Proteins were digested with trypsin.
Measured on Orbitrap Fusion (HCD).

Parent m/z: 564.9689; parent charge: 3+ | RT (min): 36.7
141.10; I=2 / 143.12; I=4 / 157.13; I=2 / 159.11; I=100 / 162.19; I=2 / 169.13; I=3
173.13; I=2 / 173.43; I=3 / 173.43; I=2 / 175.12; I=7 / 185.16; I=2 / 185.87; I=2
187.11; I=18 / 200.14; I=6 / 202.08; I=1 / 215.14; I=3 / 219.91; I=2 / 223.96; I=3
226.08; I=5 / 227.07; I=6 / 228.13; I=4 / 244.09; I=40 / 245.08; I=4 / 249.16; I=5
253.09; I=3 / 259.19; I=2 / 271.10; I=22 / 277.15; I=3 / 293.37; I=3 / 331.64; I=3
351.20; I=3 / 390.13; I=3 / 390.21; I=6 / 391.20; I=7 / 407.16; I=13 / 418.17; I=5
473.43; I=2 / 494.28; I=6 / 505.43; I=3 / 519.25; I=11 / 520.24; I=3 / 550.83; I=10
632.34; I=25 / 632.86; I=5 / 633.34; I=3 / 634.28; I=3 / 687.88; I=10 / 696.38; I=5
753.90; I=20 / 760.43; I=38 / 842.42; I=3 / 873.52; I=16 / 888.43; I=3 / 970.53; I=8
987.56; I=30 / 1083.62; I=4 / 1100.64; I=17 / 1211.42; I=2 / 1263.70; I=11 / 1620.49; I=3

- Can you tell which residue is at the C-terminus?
  R, that is, arginine.

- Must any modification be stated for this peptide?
  No.

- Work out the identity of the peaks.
  - a2, 159.11
- internal-DQ, 244.09
- y6, 760.43
- y8, 987.56
- y12++, 753.90
- b2, 187.11
- y9, 1100.64
- y7, 873.52
- internal-DQY, 407.16
- y4, 519.25
- y10, 1263.70
- y9++, 550.83
- y11-NH3++, 687.88
- y8-NH3, 970.53
- y1, 175.12
- internal-YLN, 391.20
- internal-LN-CO, 200.14
- y3, 390.21
- y8++, 494.28
- y11++, 696.38
- internal-YL-CO, 249.16
- y9-NH3, 1083.62
- internal-LN, 228.13
- internal-YL, 277.15
- internal-DQYL, 520.24

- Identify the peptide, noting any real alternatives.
  SVDQYLNIKLENTR (firm)

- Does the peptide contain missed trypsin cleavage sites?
  n = 1; after K9.

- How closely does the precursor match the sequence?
  The m/z calculates to 564.9687, so the error is +0.4 ppm.